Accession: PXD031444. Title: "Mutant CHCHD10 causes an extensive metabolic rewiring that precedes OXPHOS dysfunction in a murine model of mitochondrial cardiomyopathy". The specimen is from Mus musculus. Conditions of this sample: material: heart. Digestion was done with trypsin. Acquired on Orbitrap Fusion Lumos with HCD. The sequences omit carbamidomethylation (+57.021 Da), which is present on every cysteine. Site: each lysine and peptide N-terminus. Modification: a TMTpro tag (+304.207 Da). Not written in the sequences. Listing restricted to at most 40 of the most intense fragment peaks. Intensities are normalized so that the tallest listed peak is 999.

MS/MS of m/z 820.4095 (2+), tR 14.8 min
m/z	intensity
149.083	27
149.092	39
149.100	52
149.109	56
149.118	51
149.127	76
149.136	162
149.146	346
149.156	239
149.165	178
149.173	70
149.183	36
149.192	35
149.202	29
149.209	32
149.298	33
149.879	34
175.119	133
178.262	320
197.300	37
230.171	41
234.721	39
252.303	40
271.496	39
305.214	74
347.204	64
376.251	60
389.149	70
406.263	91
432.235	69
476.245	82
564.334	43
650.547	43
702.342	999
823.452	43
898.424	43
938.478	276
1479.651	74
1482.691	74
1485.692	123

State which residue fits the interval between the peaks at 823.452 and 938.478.
Gap of 115.026 observed, consistent with residue mass 115.027 for aspartate (D).

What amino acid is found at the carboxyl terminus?
Arginine, R.

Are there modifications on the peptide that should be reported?
No.

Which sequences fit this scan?
1. TSAGTTDPEEATR - very strong

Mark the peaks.
y6 702.342, b7 938.478, y1 175.119, b1 406.263, y4 476.245, cleaved tag 305.214, y3 347.204, b3 564.334, b6 823.452

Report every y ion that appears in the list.
y1, y3, y4 and y6.

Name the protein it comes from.
Ensconsin (Map7, O88735), residues 452 to 464.